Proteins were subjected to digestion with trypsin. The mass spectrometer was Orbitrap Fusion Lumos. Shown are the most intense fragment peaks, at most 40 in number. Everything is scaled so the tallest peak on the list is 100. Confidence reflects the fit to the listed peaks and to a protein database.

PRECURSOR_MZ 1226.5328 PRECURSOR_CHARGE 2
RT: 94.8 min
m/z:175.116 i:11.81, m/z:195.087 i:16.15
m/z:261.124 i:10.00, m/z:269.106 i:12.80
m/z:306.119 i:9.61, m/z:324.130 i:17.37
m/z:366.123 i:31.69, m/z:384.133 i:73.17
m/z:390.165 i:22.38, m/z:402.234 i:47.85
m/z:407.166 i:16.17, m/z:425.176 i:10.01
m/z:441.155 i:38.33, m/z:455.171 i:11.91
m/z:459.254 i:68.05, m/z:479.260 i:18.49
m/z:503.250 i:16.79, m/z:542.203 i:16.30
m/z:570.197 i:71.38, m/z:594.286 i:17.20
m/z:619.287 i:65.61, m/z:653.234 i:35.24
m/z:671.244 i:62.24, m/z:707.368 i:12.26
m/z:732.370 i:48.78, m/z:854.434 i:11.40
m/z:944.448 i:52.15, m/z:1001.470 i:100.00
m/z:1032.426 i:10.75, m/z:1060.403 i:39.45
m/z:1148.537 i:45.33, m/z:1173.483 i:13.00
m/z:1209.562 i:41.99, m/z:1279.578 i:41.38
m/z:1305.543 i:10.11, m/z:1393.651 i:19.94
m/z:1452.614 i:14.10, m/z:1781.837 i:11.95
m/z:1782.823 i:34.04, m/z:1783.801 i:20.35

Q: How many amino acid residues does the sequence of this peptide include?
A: It has 22 residues.

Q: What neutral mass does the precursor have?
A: With 1.00728 as the proton mass, (m/z − 1.00728) × 2 = 2451.051 Da.

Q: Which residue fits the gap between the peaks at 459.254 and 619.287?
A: The distance between the peaks is 160.033, which fits the residue mass of cysteine (C) with carbamidomethylation, 160.031.

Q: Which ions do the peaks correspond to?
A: {"402.234": "y4", "459.254": "y5", "619.287": "y6", "732.370": "y7", "944.448": "y9", "1001.470": "y10", "1148.537": "y11", "1279.578": "y12", "384.133": "b3", "441.155": "b4", "570.197": "b5", "671.244": "b6", "1060.403": "b9", "1173.483": "b10", "366.123": "b3-H2O", "653.234": "b6-H2O", "542.203": "a5", "195.087": "int. HG", "261.124": "int. PY", "269.106": "int. MH", "306.119": "int. HGE-H2O", "324.130": "int. HGE", "390.165": "int. PYE", "425.176": "int. HGET", "455.171": "int. MHGE", "503.250": "int. PYEI"}

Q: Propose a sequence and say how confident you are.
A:
1) DMHGETPYEIMFGPDIC[+57.0215]GPGTK (99%)

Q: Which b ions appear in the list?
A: b3, b4, b5, b6, b9 and b10.

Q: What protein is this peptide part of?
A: Calreticulin (g.21893, A0A1B6H4I9, Cuerna arida), residues 169 to 190.